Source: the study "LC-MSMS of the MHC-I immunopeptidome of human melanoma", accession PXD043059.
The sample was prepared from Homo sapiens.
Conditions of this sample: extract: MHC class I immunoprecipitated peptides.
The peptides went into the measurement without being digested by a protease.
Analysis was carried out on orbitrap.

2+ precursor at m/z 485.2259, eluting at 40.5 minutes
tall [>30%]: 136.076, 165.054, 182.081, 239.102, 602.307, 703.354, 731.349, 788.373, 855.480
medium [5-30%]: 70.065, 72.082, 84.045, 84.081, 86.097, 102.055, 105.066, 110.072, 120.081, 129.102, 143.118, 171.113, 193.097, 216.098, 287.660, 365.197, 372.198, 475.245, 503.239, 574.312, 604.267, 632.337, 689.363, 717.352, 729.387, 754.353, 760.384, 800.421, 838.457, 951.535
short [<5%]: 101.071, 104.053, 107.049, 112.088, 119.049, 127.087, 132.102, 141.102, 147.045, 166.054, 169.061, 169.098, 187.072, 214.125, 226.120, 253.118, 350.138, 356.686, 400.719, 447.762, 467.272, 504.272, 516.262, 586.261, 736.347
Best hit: SQRMVEGY
Confidence: confident, 99%
Not ruled out: none found
Mods: none; Elemental formula: C40H64N12O14S; Calculated monoisotopic mass: 968.4386 Da; Intensity explained: 59%; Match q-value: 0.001; Source protein: Plectin (PLEC, Q15149); Location: 305-312; Order taken from the database: S1-Q2
Ions assigned:
ion	m/z
y1+	182.081
y2+	239.102
y6+	754.353
b2+	216.098
b3+	372.198
b4+	503.239
b5+	602.307
b6+	731.349
b7+	788.373
y3-H2O+	350.138
y6-H2O+	736.347
a4+	475.245
a5+	574.312
a6+	703.354
internal-EG-H2O	169.061
internal-EG	187.072
internal-RMVE	516.262
imm(V)	72.082
imm(E-H2O)	84.045
imm(Q)	101.071
imm(E)	102.055
imm(M)	104.053
imm(R-NH3)	112.088
imm(Y)	136.076